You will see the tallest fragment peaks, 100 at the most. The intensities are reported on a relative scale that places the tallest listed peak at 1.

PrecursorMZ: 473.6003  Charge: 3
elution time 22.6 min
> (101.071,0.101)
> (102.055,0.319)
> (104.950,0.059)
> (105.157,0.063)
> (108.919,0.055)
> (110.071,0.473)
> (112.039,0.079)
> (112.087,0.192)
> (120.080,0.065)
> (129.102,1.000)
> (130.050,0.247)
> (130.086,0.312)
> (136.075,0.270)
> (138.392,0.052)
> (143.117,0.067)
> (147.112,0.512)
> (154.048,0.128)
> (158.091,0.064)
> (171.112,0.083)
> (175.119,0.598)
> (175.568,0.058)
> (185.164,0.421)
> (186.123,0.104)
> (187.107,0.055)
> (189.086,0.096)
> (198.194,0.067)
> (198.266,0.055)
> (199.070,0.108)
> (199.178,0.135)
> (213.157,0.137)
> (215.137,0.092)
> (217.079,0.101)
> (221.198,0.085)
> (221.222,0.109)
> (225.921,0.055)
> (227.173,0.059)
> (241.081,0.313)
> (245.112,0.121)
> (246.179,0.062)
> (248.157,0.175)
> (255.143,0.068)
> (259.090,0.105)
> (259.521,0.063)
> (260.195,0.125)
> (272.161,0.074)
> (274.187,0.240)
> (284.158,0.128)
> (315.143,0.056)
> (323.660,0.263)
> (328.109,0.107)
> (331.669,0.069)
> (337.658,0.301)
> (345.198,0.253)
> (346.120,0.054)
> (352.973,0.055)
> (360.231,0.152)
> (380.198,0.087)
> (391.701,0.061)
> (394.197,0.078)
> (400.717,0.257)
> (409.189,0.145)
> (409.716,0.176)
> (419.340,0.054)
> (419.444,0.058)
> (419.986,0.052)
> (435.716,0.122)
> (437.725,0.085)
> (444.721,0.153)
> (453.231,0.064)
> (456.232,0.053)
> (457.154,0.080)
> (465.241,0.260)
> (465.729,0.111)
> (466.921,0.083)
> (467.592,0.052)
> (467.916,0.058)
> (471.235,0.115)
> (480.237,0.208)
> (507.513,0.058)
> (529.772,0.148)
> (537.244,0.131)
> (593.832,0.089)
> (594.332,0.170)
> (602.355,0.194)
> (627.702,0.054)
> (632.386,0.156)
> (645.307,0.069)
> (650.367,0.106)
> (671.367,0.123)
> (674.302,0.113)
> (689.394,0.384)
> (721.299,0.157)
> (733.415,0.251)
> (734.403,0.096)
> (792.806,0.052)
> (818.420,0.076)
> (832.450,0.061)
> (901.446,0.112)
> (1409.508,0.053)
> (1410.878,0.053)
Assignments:
| m/z | ion |
|---|---|
| 147.112 | y(1) +K |
| 248.157 | y(2) +T |
| 632.386 | y(6) |
| 409.189 | b(3) +RHD |
| 537.244 | b(4) +Q |
| 674.302 | b(5) +H |
| 337.658 | b(5)(2+) |
| 394.197 | b(6)(2+) +I |
| 444.721 | b(7)(2+) +T |
| 480.237 | b(8)(2+) +A |
| 529.772 | b(9)(2+) +V |
| 129.102 | y(1)-H2O |
| 130.086 | y(1)-NH3 |
| 435.716 | b(7)-H2O(2+) |
| 471.235 | b(8)-H2O(2+) |
| 467.592 | p-H2O(3+) |
| 467.916 | p-NH3(3+) |
| 110.071 | imm(H) |
| 112.087 | imm(R-NH3) |
Plausible peptides:
#1 RHDQHITAVLTK 99%
PTMs: none | Calculated monoisotopic mass: 1417.7790 Da | Backbone bonds with an ion: 9 of 11 | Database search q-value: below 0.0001 | Organism: Homo sapiens | Precursor neutral mass: 1417.779 Da | Stretches of unproven order: R1-D3

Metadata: Organism(s): Homo sapiens. Recorded for this sample: strain: HEK293; material: cell lysate; extract: GFP-Trap affinity pull-down. Digestion enzyme: trypsin. Peptides were fragmented with HCD and the spectra were recorded on Q Exactive HF-X.